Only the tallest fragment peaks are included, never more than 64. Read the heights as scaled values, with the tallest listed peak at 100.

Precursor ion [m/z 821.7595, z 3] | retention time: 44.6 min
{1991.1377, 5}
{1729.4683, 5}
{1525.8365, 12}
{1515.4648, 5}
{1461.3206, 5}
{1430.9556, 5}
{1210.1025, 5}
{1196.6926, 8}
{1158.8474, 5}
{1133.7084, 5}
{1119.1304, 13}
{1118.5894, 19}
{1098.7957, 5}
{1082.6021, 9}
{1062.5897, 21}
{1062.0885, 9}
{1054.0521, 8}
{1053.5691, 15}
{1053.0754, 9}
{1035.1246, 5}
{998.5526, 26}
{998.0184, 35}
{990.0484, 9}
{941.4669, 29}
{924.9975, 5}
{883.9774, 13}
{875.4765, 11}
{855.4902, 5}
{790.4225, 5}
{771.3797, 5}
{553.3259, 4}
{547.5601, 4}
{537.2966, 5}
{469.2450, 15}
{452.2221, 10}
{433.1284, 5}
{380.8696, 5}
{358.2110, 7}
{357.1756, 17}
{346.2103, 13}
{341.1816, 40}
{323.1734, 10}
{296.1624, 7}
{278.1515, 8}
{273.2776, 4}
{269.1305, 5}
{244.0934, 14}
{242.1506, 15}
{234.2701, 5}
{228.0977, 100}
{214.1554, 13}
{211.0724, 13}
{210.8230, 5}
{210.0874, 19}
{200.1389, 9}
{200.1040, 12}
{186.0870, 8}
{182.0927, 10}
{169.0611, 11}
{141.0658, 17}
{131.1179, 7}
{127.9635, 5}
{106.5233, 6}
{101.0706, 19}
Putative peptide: [+42.0106]-ANLQIDQINTDLNLERSHAQK
Estimated confidence: probable
Molecular formula: C103H171N33O37
Monoisotopic mass: 2462.2514 Da
Precursor error: +2.2 ppm
Cleavages seen: 6 of 20
Source protein: Myosin-9 (MYH9, P35579)
Protein's organism: Homo sapiens
Residues the ladder does not order: A1-N2, Q7-H18, A19-K21
Matched peaks: 101.0706 [immonium Q]; 200.1040 [a2]; 210.0874 [b2-H2O]; 211.0724 [b2-NH3]; 214.1554 [int. LQ-CO]; 228.0977 [b2]; 242.1506 [int. LQ]; 244.0934 [int. DQ]; 323.1734 [b3-H2O]; 341.1816 [b3]; 346.2103 [y3]; 357.1756 [int. QID]; 452.2221 [b4-NH3]; 469.2450 [b4]; 883.9774 [y15^2]; 941.4669 [y16^2]; 998.0184 [y17^2]; 1118.5894 [y19^2]

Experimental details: The analysed material came from Homo sapiens. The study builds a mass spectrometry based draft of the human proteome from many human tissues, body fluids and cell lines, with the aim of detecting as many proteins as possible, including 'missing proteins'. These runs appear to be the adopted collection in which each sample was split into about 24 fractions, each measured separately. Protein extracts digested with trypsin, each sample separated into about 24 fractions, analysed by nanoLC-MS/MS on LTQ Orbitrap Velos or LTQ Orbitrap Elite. Proteins were cut into peptides with trypsin. The data were collected using HCD fragmentation.